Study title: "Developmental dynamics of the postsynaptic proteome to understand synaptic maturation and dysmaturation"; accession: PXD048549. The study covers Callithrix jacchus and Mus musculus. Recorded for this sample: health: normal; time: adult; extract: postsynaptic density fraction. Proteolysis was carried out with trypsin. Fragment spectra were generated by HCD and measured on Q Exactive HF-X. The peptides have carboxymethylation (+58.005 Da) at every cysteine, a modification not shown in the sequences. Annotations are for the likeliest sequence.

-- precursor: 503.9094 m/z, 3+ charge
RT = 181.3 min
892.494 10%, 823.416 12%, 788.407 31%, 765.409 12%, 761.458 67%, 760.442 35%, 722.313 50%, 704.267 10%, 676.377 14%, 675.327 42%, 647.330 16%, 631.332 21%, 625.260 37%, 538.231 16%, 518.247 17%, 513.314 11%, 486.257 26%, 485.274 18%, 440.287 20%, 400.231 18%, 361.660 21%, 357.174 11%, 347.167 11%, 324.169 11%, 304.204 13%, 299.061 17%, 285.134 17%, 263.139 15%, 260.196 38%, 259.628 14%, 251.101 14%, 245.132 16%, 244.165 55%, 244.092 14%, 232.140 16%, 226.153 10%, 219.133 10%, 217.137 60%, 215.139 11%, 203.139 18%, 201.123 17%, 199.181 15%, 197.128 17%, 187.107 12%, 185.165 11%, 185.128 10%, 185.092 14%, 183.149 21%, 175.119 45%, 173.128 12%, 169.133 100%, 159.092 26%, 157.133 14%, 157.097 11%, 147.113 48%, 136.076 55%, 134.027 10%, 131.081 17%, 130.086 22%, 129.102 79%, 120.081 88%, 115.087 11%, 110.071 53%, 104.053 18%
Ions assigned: 175.119 = y1 +R, 538.231 = y4 +CTT, 625.260 = y5 +S, 722.313 = y6 +P, 361.660 = y6(2+), 675.327 = b5, 788.407 = b6 +L, 647.330 = a5, 120.081 = immonium F
Best match: FCRPLLPSCTTR - 90%
Chemical formula: C64H104N18O20S2
Calculated mass: 1508.7116 Da
Matched intensity: 22%
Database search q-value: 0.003
Measured neutral mass: 1508.706 Da
Stretches of unproven order: F1-L5, C9-T11